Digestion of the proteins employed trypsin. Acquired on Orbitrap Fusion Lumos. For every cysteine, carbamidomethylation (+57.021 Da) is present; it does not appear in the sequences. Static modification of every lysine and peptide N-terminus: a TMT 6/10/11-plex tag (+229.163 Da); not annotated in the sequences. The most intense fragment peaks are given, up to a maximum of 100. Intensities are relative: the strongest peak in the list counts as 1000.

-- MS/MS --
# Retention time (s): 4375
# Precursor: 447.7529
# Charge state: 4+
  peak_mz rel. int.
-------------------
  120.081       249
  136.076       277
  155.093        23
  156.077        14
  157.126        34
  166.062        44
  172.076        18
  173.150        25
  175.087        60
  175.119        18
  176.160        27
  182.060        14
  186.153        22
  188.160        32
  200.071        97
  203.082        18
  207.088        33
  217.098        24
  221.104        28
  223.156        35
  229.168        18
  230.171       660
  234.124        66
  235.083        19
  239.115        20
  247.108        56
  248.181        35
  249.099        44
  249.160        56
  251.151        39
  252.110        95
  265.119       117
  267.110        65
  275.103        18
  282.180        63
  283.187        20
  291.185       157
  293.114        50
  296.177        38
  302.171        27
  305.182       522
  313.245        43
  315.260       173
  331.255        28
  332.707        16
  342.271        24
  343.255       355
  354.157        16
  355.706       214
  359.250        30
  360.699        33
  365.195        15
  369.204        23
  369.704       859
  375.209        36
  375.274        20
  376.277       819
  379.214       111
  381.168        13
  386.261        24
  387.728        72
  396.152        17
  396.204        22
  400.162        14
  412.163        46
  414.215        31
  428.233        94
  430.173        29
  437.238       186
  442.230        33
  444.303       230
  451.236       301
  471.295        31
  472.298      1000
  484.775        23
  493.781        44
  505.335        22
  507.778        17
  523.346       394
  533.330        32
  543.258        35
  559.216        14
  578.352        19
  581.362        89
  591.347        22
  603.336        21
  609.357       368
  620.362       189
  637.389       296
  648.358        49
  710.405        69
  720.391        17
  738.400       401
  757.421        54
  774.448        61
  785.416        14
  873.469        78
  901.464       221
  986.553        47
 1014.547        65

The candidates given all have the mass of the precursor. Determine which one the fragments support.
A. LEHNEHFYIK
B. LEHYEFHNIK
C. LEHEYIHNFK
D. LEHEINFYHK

C fits best.

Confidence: 0.99
Fragment ions: y1 376.277, y2 523.346, y3 637.389, y4 774.448, y4 2+ 387.728, b1 343.255, b2 472.298, b3 609.357, b3 2+ 305.182, b4 738.400, b4 2+ 369.704, b5 901.464, b5 2+ 451.236, b6 1014.547, b6 2+ 507.778, y1-NH3 359.250, y2-H2O 505.335, y3-NH3 620.362, y4-NH3 757.421, y4-NH3 2+ 379.214, b3-H2O 591.347, b3-H2O 2+ 296.177, b4-H2O 720.391, b4-H2O 2+ 360.699, b5-H2O 2+ 442.230, a1 315.260, a2 444.303, a3 581.362, a4 710.405, a5 873.469, a6 986.553, internal IH-CO 223.156, internal EH-CO 239.115, internal EH-H2O 249.099, internal IH 251.151, internal HN 252.110, internal EY-CO 265.119, internal EH 267.110, internal EY-H2O 275.103, internal EY 293.114, internal IHN 365.195, internal EHE 396.152, internal HEY-H2O 412.163, internal YIH 414.215, internal HEY 430.173, internal HEYI 543.258, internal EHEY 559.216, F immonium 120.081, Y immonium 136.076, cleaved tag 230.171